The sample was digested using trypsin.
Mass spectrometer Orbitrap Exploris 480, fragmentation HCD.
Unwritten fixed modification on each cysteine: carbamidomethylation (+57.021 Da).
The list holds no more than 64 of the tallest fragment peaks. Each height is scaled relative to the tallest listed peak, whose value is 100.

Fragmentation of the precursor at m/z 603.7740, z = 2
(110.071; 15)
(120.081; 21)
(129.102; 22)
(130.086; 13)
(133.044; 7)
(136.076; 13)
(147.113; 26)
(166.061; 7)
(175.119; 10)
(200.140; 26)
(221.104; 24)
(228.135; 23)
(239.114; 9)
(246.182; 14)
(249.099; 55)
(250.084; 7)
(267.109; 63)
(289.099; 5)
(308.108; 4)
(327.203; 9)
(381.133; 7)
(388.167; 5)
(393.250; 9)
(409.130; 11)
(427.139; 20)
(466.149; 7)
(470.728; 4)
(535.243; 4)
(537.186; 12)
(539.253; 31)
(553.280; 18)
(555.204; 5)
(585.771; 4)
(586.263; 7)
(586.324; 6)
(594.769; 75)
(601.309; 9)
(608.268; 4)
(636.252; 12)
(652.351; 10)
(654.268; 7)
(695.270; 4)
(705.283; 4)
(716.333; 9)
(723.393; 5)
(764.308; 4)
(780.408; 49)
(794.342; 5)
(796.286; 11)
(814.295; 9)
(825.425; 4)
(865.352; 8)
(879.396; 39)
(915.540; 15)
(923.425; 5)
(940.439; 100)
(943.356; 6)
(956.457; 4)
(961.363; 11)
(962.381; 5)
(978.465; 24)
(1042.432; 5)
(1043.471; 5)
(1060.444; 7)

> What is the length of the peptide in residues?
10 residues long.

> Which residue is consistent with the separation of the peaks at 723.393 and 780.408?
They sit 57.015 apart, and that matches glycine (G) (residue mass 57.021).

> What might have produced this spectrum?
EHCGAVCFVK
Conf.: very strong
Lower-ranked matches: none

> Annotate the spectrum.
immonium H (110.071); immonium F (120.081); y1-H2O (129.102); y1-NH3 (130.086); immonium C(cam) (133.044); y1 (147.113); int GAV (228.135); a2 (239.114); y2 (246.182); b2-H2O (249.099); b2 (267.109); int CGA (289.099); int CF (308.108); int CGAV (388.167); y3 (393.250); b3-H2O (409.130); b3 (427.139); b4-H2O (466.149); y8++ (470.728); b5-H2O (537.186); y9++ (539.253); y4 (553.280); b5 (555.204); parent-H2O++ (594.769); b6-H2O (636.252); y5 (652.351); b6 (654.268); y6 (723.393); y7 (780.408); b7-H2O (796.286); b7 (814.295); y8 (940.439); b8-H2O (943.356); b8 (961.363); b9-H2O (1042.432); b9 (1060.444)